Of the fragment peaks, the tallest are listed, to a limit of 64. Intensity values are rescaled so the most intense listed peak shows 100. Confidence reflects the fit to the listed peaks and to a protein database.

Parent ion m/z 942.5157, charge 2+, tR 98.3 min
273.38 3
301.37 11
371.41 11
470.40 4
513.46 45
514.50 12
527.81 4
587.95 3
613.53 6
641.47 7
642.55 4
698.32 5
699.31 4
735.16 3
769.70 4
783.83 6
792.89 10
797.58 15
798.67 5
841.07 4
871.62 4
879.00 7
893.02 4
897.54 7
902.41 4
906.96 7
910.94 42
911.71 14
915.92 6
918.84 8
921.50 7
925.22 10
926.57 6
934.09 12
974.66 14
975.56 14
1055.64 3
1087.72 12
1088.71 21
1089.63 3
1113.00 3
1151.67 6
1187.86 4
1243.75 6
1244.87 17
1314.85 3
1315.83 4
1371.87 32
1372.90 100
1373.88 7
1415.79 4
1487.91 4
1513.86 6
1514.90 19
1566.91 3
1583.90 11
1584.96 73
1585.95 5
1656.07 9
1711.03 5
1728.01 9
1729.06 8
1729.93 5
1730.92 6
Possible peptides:
* (tmt)-APN(deam)GAGVLGSC(cam)SLVPVR (near certain, 99%)
Modified residues: a TMT 6/10/11-plex tag on the N-terminus, deamidation on N3 and carbamidomethylation on C11; Theoretical neutral mass: 1883.0138 Da; Error: +1.6 ppm; Share of listed intensity explained: 31%; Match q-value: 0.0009; Species: Mus musculus; Residues whose order the peaks leave open: P2-N3, G6-V7, G9-L13, P15-R17
Interpreted peaks: 371.41: y3; 470.40: y4; 974.66: y9; 1087.72: y10; 1243.75: y12; 1314.85: y13; 1371.87: y14; 1583.90: y16; 792.89: y16^2; 301.37: b1; 513.46: b3; 641.47: b5; 797.58: b7; 1513.86: b14; 1566.91: y16-NH3; 273.38: a1; 613.53: a5; 769.70: a7; 514.50: b3 iso1; 642.55: b5 iso1; 798.67: b7 iso1

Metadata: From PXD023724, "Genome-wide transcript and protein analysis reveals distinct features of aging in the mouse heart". Source organism: Mus musculus. Experimental condition: strain: Diversity Outbred; material: heart; mixed in run: 10 mice of ages 6, 12 and 18 months, both sexes. Peptides were produced with trypsin as the protease. Instrument: Orbitrap Fusion, CID. MS2 resolution: low (0.5 m/z tolerance).